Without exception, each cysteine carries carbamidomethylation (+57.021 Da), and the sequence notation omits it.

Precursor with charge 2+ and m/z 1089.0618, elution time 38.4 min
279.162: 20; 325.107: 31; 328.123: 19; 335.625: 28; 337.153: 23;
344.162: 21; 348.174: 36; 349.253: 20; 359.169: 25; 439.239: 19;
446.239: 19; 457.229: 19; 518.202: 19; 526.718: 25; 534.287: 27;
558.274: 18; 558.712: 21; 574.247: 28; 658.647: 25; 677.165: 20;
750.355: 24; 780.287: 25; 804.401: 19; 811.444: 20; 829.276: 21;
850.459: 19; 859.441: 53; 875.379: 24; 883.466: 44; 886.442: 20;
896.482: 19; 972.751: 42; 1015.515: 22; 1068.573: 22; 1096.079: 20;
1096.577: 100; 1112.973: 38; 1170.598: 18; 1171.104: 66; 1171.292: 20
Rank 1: VLDELTLTKADLEM(ox)QIESL, 30%; anything else, 70%
Measured neutral mass: 2176.109 Da
Peak assignments:
348.174	y3
804.401	y14(2+)
457.229	b4

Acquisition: The sample was prepared from Chromera velia. Cryo-EM structural study of Photosystem I from the alga Chromera velia, which binds superoxide dismutases as subunits. Mass spectrometry of excised gel spots was used to identify proteins and examine N-glycosylation, including PNGase F deglycosylation of PsaS1. Experimental condition: extract: in-gel tryptic digest. The enzyme used for digestion was trypsin. Spectra were acquired on timsTOF SCP.